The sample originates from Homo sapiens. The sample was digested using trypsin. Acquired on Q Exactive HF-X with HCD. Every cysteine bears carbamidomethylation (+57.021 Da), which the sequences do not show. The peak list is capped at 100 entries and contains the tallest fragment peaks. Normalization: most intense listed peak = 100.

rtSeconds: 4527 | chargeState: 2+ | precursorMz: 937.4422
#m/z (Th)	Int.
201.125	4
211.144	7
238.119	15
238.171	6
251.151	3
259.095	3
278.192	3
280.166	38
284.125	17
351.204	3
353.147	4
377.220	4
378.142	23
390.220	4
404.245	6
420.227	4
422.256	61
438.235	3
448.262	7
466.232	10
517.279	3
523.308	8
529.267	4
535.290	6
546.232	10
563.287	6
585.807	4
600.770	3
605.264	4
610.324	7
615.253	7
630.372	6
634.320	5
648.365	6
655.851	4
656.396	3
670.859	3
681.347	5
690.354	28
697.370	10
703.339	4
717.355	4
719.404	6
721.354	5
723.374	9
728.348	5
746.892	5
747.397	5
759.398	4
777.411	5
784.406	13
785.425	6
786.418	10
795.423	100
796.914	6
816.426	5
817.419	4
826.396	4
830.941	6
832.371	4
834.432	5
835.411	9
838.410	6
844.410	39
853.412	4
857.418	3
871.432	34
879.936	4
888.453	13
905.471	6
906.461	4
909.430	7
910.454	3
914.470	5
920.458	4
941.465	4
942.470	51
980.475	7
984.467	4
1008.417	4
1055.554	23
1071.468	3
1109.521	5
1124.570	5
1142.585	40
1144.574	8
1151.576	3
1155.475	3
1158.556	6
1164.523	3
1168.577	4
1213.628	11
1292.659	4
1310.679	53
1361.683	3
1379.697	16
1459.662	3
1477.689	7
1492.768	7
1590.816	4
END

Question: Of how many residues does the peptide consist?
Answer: Its length is 19 residues.

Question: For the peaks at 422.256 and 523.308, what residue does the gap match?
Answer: A difference of 101.052 is observed; it matches threonine (T), residue mass 101.048.

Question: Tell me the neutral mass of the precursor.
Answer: Result 1872.870 Da; calc: (m/z − 1.00728) × 2.

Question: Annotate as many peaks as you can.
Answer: 238.17 y2 +SK[+4.0251]; 422.26 y4 +PS; 523.31 y5 +T; 697.37 y7 +SS; 784.41 y8 +S; 871.43 y9 +S; 942.47 y10 +A; 1055.55 y11 +I; 1142.59 y12 +S; 1213.63 y13 +A; 1310.68 y14 +P; 1477.69 y15 +S[+79.9663]; 844.41 y17++ +PI; 879.94 y18++ +A; 284.13 b3 +DAP; 404.25 y4-H2O; 1124.57 y12-H2O; 1292.66 y14-H2O; 1379.70 y15-H3PO4; 1459.66 y15-H2O; 690.35 y15-H3PO4++; 1492.77 y16-H3PO4; 746.89 y16-H3PO4++; 795.42 y17-H3PO4++; 835.41 y17-H2O++; 830.94 y18-H3PO4++; 466.23 b5-H3PO4; 563.29 b6-H3PO4; 634.32 b7-H3PO4; 721.35 b8-H3PO4; 834.43 b9-H3PO4; 905.47 b10-H3PO4; 888.45 precursor-H3PO4++; 201.13 internal SI; 211.14 internal PI; 378.14 internal PIS[+79.9663]; 546.23 internal PIS[+79.9663]PA; 747.40 y16-H3PO4++ isotope

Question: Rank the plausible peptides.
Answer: DAPIS[+79.9663]PASIASSSSTPSSK[+4.0251] (99%)

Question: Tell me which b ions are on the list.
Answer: b3.

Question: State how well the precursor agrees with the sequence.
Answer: Using the theoretical m/z of 937.4401, one obtains an error of +2.3 ppm.

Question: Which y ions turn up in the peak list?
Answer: y2, y4, y5, y7, y8, y9, y10, y11, y12, y13, y14, y15, y17 and y18.